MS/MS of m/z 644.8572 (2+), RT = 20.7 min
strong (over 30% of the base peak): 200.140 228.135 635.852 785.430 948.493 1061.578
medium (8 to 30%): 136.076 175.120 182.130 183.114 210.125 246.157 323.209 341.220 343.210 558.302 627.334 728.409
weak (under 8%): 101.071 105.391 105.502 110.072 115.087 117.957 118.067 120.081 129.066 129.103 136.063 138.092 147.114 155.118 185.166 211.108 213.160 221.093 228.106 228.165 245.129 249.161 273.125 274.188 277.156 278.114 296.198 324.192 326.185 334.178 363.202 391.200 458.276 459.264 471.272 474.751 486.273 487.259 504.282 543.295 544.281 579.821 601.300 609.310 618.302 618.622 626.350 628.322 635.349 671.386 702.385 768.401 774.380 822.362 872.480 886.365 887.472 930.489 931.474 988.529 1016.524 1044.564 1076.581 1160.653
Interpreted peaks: y(1) = 175.120, y(2) = 246.157, y(3) = 343.210, y(4) = 471.272, y(5) = 558.302, y(6) = 671.386, y(7) = 728.409, y(8) = 785.430, y(9) = 948.493, y(9)++ = 474.751, y(10) = 1061.578, y(11) = 1160.653, b(2) = 228.135, b(3) = 341.220, b(4) = 504.282, y(3)-NH3 = 326.185, y(8)-NH3 = 768.401, y(9)-H2O = 930.489, y(9)-NH3 = 931.474, b(2)-H2O = 210.125, b(2)-NH3 = 211.108, b(3)-H2O = 323.209, b(3)-NH3 = 324.192, b(4)-H2O = 486.273, b(4)-NH3 = 487.259, b(5)-H2O = 543.295, b(5)-NH3 = 544.281, b(6)-NH3 = 601.300, a(1) = 101.071, a(2) = 200.140, prec-H2O++ = 635.852, internal VI-CO = 185.166, internal VI = 213.160, internal YG = 221.093, internal IY-CO = 249.161, internal IY = 277.156, internal YGG = 278.114, internal IYG = 334.178, internal IYGG = 391.200, imm. Y = 136.076
Assignment: QVIYGGLSQPAR
Assignment confidence: high
Modified residues: none
Molecular formula: C57H93N17O17
Calculated monoisotopic mass: 1287.6935 Da
Precursor error: +4.9 ppm
Cleavages seen: 11 of 11
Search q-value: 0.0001
From protein: Cell division protein FtsA (SAMN02745219_00166, A0A1M6AJ47)
Observed mass: 1287.700 Da

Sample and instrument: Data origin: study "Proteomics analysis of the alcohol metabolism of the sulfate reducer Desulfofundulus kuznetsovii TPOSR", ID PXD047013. The sample was prepared from Desulfofundulus sp. TPOSR. The sample: strain: TPOSR (DSM 110707); genome: GCF_011393055.1; material: cells; treatment: lactate (20 mM) as electron donor; time: mid-exponential phase. Digestion was done with trypsin. Mass spectrometer: Orbitrap Exploris 480. Fragmentation method: HCD.